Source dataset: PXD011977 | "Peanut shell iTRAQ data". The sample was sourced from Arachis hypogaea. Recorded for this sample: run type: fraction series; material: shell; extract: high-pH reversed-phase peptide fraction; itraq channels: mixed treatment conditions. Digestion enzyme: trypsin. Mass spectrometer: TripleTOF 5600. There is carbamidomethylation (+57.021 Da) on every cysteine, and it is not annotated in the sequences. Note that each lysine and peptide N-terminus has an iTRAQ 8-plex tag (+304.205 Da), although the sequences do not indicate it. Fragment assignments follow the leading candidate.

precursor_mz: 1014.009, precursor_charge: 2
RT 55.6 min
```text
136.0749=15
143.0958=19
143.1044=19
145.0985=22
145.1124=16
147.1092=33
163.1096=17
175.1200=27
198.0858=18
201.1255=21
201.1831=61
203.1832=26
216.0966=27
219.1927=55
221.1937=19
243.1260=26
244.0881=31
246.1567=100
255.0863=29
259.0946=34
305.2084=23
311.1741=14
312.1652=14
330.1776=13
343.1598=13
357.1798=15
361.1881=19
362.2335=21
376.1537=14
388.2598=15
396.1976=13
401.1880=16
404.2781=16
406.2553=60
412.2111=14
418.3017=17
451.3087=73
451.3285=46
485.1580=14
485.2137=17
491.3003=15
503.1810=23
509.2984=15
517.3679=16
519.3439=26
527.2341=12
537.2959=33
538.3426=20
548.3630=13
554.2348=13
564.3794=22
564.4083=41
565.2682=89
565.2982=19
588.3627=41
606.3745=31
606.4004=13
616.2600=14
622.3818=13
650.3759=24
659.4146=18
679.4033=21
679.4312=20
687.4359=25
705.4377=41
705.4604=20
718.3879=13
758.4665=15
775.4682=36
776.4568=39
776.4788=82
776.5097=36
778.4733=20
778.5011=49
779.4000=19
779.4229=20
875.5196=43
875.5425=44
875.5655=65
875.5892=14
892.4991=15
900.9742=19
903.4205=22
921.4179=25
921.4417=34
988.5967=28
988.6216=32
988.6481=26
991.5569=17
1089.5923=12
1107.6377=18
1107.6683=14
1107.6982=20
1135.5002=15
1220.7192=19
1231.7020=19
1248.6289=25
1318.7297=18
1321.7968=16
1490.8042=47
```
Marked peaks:
175.12 → y(1) +R
246.16 → y(2) +A
361.19 → y(3) +D
565.27 → y(5) +GF
921.44 → y(8) +QLD
1248.63 → y(11) +IVN[+0.9840]
406.26 → b(1) +T
537.30 → b(2) +M
650.38 → b(3) +L
779.42 → b(4) +E
892.50 → b(5) +I
991.56 → b(6) +V
903.42 → y(8)-18
1089.59 → b(7)-17
509.30 → a(2)
622.38 → a(3)
305.21 → whole tag
Possible identities:
1. TMLEIVN[+0.9840]QLDGFDAR | 90%
PTMs: deamidation on N7
Theoretical neutral mass: 2026.0348 Da
Share of listed intensity explained: 21%
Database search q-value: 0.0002
Measured neutral mass: 2026.003 Da